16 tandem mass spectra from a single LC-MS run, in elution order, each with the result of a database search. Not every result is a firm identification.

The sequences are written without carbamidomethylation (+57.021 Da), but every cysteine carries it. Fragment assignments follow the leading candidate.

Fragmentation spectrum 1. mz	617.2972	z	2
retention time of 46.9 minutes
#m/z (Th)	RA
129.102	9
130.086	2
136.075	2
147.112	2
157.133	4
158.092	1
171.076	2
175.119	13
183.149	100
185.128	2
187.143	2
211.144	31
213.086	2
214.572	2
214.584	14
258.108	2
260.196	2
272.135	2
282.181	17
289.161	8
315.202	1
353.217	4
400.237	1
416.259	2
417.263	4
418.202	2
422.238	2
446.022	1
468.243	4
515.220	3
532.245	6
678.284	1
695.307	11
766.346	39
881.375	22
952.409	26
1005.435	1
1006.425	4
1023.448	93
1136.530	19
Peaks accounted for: y1 +R 175.119 | y2 +N 289.161 | y3 +E 418.202 | y4 +N 532.245 | y5 +Y 695.307 | y6 +A 766.346 | y7 +D 881.375 | y8 +A 952.409 | y9 +A 1023.448 | y10 +I 1136.530 | b2 +PI 211.144 | b3 +A 282.181 | b4 +A 353.217 | b5 +D 468.243 | y1-NH3 158.092 | y2-NH3 272.135 | y4-NH3 515.220 | y5-NH3 678.284 | y9-H2O 1005.435 | y9-NH3 1006.425 | a2 183.149 | internal IA-CO 157.133 | internal IA 185.128 | internal AAD 258.108 | imm Y 136.075
Peptide candidates: {"PIAADAYNENR": "99%"}
Bond coverage: 10 of 10

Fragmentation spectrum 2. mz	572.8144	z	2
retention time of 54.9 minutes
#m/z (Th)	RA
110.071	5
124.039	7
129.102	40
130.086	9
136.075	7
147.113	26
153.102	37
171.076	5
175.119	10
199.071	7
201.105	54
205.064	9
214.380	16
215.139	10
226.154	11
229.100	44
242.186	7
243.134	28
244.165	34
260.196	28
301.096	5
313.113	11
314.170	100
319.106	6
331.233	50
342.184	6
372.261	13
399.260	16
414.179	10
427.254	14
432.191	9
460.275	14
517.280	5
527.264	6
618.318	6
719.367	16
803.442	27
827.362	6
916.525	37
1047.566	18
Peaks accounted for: y1 +K 147.113 | y2 +P 244.165 | y3 +K 372.261 | y7 803.442 | y8 +L 916.525 | y9 +M 1047.566 | b2 +PM 229.100 | b3 +L 342.184 | y1-H2O 129.102 | y1-NH3 130.086 | y2-H2O 226.154 | a2 201.105 | internal GCT-H2O 301.096 | internal GCT 319.106 | internal LGCT 432.191
Peptide candidates: {"PMLGCTIKPK": "99%"}
Bond coverage: 6 of 9

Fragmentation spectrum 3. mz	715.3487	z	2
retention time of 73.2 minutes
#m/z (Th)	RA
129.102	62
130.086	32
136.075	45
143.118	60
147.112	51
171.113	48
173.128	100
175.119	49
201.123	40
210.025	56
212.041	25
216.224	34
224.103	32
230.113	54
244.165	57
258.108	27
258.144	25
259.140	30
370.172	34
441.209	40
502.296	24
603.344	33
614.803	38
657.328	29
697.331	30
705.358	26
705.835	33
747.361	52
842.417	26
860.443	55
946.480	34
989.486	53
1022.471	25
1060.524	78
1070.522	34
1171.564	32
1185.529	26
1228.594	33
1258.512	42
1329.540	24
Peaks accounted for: y1 +R 175.119 | y6 747.361 | y7 +L 860.443 | y8 +E 989.486 | y9 +A 1060.524 | b4 370.172 | b5 +A 441.209 | y10-NH3 1171.564 | b3-H2O 224.103
Peptide candidates: {"[Formyl]-AAAQAELEQEVSR": "35%"}

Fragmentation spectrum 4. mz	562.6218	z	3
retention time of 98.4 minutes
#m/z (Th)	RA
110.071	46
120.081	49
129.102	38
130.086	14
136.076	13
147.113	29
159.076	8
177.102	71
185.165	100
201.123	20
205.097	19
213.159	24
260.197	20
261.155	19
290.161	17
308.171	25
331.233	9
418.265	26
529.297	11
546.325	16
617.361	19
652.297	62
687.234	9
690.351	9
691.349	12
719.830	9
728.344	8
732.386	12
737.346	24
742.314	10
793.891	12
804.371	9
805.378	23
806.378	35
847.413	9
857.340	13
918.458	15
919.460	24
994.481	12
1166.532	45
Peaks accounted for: y1 +K 147.113 | y2 +L 260.197 | y3 +A 331.233 | y4 +S 418.265 | y5 +Q 546.325 | y6 +A 617.361 | y7 +D 732.386 | y8 +D 847.413 | y9 +F 994.481 | y11 +GN[Deamidated] 1166.532 | y12(2+) +H 652.297 | y14(2+) +GI 737.346 | y15(2+) +I 793.891 | b2 +VI 213.159 | y1-H2O 129.102 | y1-NH3 130.086 | y4-NH3(2+) 201.123 | y5-NH3 529.297 | y14-H2O(2+) 728.344 | a2 185.165 | internal SA 159.076 | internal GIH 308.171 | imm H 110.071 | imm F 120.081
Peptide candidates: {"VIGIHGN[Deamidated]FDDAQSALK": "95%"}
Bond coverage: 13 of 15

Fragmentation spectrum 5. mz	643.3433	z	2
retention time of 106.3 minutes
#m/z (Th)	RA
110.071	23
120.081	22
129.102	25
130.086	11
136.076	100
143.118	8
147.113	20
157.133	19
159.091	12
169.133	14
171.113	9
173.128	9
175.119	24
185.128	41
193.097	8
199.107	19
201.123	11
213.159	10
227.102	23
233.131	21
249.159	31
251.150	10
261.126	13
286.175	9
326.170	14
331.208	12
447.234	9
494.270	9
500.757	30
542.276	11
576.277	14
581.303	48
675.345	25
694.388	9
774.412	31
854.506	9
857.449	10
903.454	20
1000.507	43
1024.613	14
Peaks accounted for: nothing assigned
Peptide candidates: unknown

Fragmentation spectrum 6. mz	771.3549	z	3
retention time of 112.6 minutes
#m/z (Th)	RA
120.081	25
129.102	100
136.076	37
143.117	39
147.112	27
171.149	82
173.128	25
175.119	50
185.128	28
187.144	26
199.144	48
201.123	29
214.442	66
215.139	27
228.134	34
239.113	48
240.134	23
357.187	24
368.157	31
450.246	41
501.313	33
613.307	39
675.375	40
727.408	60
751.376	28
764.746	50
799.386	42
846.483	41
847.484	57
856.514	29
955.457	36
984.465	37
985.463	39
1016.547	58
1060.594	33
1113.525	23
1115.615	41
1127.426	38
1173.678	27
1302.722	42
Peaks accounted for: nothing assigned
Peptide candidates: not identified

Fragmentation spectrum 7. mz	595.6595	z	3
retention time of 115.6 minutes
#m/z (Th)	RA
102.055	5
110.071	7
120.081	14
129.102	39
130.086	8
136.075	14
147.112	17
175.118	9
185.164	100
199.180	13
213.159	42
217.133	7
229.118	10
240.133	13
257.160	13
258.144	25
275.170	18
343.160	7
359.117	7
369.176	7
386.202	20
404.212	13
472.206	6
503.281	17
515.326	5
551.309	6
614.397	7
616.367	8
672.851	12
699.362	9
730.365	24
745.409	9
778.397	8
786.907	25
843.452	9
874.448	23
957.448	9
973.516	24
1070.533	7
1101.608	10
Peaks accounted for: y1 +K 147.112 | y2 +Q 275.170 | y3 +E 404.212 | y4 +V 503.281 | y5 +I 616.367 | y6 +E 745.409 | y7 +Q[Deamidated] 874.448 | y8 +V 973.516 | y9 +K 1101.608 | y9(2+) 551.309 | y11(2+) +NE 672.851 | y12(2+) +D 730.365 | y13(2+) +I 786.907 | y14(2+) +L 843.452 | b2 +VL 213.159 | y1-H2O 129.102 | y1-NH3 130.086 | y2-H2O 257.160 | y2-NH3 258.144 | y3-H2O 386.202 | y13-NH3(2+) 778.397 | a2 185.164 | internal ID 229.118 | internal IDN 343.160 | internal DNE 359.117 | internal IDNE 472.206 | imm E 102.055
Peptide candidates: {"VLIDNEKVQ[Deamidated]EIVEQK": "99%"}
Bond coverage: 13 of 14

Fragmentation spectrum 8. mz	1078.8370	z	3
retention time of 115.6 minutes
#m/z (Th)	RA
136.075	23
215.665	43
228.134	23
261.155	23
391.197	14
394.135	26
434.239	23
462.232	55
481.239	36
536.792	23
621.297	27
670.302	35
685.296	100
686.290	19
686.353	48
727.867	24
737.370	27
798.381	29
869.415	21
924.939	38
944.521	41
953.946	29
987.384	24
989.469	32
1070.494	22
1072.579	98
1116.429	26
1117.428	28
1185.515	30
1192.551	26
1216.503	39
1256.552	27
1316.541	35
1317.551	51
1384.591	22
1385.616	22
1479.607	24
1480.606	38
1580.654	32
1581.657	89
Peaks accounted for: nothing assigned
Peptide candidates: unknown

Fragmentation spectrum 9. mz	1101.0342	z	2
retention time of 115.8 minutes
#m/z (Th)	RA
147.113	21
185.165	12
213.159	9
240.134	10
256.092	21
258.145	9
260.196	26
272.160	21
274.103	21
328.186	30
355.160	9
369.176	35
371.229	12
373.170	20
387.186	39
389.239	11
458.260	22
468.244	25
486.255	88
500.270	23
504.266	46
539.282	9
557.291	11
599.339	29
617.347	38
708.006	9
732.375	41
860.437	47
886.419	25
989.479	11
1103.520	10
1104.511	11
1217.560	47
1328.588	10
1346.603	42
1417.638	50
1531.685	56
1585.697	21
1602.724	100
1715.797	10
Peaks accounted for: y1 +K 147.113 | y2 +L 260.196 | y3 +E 389.239 | y4 +D 504.266 | y5 +I 617.347 | y6 +D 732.375 | y8 +GA 860.437 | y9 +E 989.479 | y10 +N 1103.520 | y11 +N 1217.560 | y12 +E 1346.603 | y13 +A 1417.638 | y14 +N 1531.685 | y15 +A 1602.724 | y16 +I 1715.797 | b2 +VL 213.159 | b3 +N[Deamidated] 328.186 | b5 +SA 486.255 | b6 +I 599.339 | y3-H2O 371.229 | y12-H2O 1328.588 | y15-NH3 1585.697 | b5-H2O 468.244 | a2 185.165 | a5 458.260 | internal N[Deamidated]SA-H2O 256.092 | internal SAI 272.160 | internal N[Deamidated]SA 274.103 | internal LN[Deamidated]SA 387.186
Peptide candidates: {"VLN[Deamidated]SAIANAENNEGADIDELK": "98%"}
Bond coverage: 17 of 20

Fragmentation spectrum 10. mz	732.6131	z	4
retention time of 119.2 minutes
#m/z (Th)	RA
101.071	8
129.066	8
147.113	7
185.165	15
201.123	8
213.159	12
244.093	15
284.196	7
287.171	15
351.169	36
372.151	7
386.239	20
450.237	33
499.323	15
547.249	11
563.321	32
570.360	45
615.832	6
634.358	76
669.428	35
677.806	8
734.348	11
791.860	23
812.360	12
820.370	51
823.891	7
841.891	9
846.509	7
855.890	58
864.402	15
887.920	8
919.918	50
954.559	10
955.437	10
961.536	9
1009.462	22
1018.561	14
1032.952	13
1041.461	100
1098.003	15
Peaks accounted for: y1 +K 147.113 | y3 +GM[Oxidation] 351.169 | y5 +VL 563.321 | y6 +A 634.358 | y8 +IV 846.509 | y9 +D 961.536 | y10 +G 1018.561 | b2 +IV 213.159 | y3-CH4SO 287.171 | y5-CH4SO 499.323 | y6-CH4SO 570.360 | y7-CH4SO 669.428 | y10-CH4SO 954.559 | a2 185.165 | internal AGD 244.093 | internal IVA 284.196 | internal QAGD 372.151 | imm Q 101.071
Peptide candidates: {"IVEMHANQRN[Deamidated]ELDSAQAGDIVAVLGM[Oxidation]K as its M+1 isotope": "40%", "IVEMHAN[Deamidated]QRNELDSAQAGDIVAVLGM[Oxidation]K as its M+1 isotope": "25%", "IVEMHANQRNELDSAQ[Deamidated]AGDIVAVLGM[Oxidation]K as its M+1 isotope": "15%", "IVEMHANQ[Deamidated]RNELDSAQAGDIVAVLGM[Oxidation]K as its M+1 isotope": "5%"}

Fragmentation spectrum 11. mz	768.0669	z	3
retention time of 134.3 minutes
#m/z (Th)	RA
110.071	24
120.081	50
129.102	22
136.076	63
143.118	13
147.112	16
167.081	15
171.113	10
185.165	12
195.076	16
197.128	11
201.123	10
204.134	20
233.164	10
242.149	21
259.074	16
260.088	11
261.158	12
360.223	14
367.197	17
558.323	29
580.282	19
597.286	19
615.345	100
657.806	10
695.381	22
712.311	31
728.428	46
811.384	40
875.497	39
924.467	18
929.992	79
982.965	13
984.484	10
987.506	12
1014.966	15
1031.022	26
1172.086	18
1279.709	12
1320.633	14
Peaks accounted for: y1 +K 147.112 | y2 +G 204.134 | y4 +GV 360.223 | y6 +PT 558.323 | y7 +G 615.345 | y8 +L 728.428 | y9 +F 875.497 | y13 1279.709 | y18(2+) 929.992 | y19(2+) +D 987.506 | y20(2+) +S 1031.022 | b3 +AGL 242.149 | b13(2+) 657.806 | y1-H2O 129.102 | internal GL-CO 143.118 | internal GL 171.113 | internal LS 201.123 | internal FL-CO 233.164 | internal N[Deamidated]GS 260.088 | internal FL 261.158 | internal PNRPN[Deamidated] 580.282 | imm F 120.081
Peptide candidates: {"AGLSDPNRPN[Deamidated]GSFLFLGPTGVGK": "80%", "AGLSDPN[Deamidated]RPNGSFLFLGPTGVGK": "20%"}
The site of the modification is ambiguous.

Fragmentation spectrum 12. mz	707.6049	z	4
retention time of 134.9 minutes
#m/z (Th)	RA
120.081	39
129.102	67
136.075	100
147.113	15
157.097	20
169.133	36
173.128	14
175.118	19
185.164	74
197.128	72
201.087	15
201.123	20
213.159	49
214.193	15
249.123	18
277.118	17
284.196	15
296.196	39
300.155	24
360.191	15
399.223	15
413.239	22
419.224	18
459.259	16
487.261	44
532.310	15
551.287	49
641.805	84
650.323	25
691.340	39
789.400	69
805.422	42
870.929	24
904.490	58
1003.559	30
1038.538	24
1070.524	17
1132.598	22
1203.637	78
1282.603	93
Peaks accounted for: y1 +R 175.118 | y5 487.261 | y6 +Y 650.323 | y9 +YEK 1070.524 | y11 +PD 1282.603 | y11(2+) 641.805 | y12(2+) +V 691.340 | y14(2+) +PV 789.400 | y15(2+) +Y 870.929 | b2 +GV 157.097 | a2 129.102 | internal PV-CO 169.133 | internal TV-CO 173.128 | internal VL-CO 185.164 | internal PV 197.128 | internal TV 201.123 | internal VL 213.159 | internal PVV 296.196 | internal VYP 360.191 | internal VYPV 459.259 | imm Y 136.075
Peptide candidates: {"GVLN[Deamidated]GTAAAMTVYPVVPDYEKYPGTGR": "90%"}
Bond coverage: 9 of 26

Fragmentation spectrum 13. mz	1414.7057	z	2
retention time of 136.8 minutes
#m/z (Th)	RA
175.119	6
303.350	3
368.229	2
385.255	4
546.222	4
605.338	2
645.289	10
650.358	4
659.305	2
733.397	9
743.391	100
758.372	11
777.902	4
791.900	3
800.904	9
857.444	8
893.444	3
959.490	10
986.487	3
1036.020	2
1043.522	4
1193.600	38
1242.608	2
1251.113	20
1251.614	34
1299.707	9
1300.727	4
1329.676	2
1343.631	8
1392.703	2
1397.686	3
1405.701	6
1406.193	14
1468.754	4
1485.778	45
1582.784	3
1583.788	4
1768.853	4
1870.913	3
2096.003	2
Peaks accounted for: y1 +R 175.119 | y3 +PI 385.255 | y5 +GY 605.338 | y6 +Q 733.397 | y8 +PE 959.490 | y11 +ALR 1299.707 | y13 +GE 1485.778 | y13(2+) 743.391 | y14(2+) +N[Deamidated] 800.904 | y16(2+) +GQ 893.444 | y17(2+) +W 986.487 | y18(2+) +V 1036.020 | y21(2+) +AMI 1193.600 | y22(2+) +D 1251.113 | b6 645.289 | b7 +I 758.372 | b8 +V 857.444 | b9 +W 1043.522 | b12 +GQN[Deamidated] 1343.631 | b19 2096.003 | y3-NH3 368.229 | y13-NH3 1468.754 | y14-H2O 1582.784 | y14-NH3 1583.788 | y14-H2O(2+) 791.900 | y16-NH3 1768.853 | y22-NH3(2+) 1242.608 | precursor-H2O(2+) 1405.701 | precursor-NH3(2+) 1406.193 | y22(2+)+i 1251.614
Peptide candidates: {"VLDDAMIVWGQN[Deamidated]GEALRPEQGYPIR": "99%"}
Bond coverage: 14 of 24

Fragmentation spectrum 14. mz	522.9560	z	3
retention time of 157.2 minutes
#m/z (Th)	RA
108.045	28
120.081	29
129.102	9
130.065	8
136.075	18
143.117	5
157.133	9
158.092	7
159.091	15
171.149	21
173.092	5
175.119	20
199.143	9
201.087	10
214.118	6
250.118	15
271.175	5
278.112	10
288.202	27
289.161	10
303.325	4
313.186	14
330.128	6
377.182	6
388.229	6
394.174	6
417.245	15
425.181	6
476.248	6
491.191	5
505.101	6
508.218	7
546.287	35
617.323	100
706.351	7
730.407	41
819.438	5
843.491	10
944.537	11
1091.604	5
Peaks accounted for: y1 +R 175.119 | y2 +I 288.202 | y3 +E 417.245 | y4 +Q[Deamidated] 546.287 | y5 +A 617.323 | y6 +I 730.407 | y7 +L 843.491 | y8 +T 944.537 | y9 +F 1091.604 | b2 +VV 199.143 | b3 +N 313.186 | b4 +Y 476.248 | y1-NH3 158.092 | y2-NH3 271.175 | b6-H2O 706.351 | b7-H2O 819.438 | a2 171.149 | internal AQ[Deamidated]-CO 173.092 | internal AQ[Deamidated] 201.087 | internal VN 214.118 | internal NY-CO 250.118 | internal NY 278.112 | internal AQ[Deamidated]E 330.128 | internal VNY 377.182 | internal NYF 425.181 | imm F 120.081 | imm Y 136.075
Peptide candidates: {"VVNYFTLIAQ[Deamidated]EIR": "99%"}
Bond coverage: 11 of 12

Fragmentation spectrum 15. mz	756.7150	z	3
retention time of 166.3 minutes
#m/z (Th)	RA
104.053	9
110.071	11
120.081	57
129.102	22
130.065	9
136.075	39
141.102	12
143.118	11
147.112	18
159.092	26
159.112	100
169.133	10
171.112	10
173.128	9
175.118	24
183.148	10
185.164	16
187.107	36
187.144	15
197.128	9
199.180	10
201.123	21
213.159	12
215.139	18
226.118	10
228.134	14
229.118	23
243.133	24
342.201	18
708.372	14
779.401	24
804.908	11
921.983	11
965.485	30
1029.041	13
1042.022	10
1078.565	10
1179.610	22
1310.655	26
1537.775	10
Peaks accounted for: y1 +R 175.118 | y5 708.372 | y6 +A 779.401 | y7 +W 965.485 | y8 +L 1078.565 | y9 +T 1179.610 | y10 +M 1310.655 | y12 +NL 1537.775 | y13(2+) +A 804.908 | b2 +SV 187.107 | b3-H2O 226.118 | a2 159.112 | internal TL-CO 187.144 | internal TL-H2O 197.128 | internal TL 215.139 | internal NL 228.134 | imm M 104.053 | imm F 120.081 | imm W 159.092
Peptide candidates: {"SVGSDTLANLMTLWAEEFKR": "99%"}
Bond coverage: 10 of 19

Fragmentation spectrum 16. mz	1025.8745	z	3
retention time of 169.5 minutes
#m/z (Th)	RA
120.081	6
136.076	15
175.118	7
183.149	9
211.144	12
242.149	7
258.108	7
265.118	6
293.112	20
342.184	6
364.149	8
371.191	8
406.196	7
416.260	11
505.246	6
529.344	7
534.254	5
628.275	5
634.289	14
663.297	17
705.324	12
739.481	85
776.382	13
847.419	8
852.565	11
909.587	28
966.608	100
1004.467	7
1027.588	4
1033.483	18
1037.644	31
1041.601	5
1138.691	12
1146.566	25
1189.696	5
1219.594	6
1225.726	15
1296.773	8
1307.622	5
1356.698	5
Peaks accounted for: nothing assigned
Peptide candidates: no peptide assigned

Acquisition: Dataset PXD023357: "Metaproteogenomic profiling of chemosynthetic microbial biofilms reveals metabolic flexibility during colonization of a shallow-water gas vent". Recorded for this sample: organism: microbial mat metagenome (Epsilon- and Gammaproteobacteria); material: filamentous microbial biofilm; setting: shallow-water marine gas vent, about 3 m depth; extract: total protein, Laemmli buffer and urea, in-gel trypsin digest; method: label-free nanoLC-MS/MS, C18, Q Exactive HF, data-dependent acquisition. The proteins had been digested by trypsin.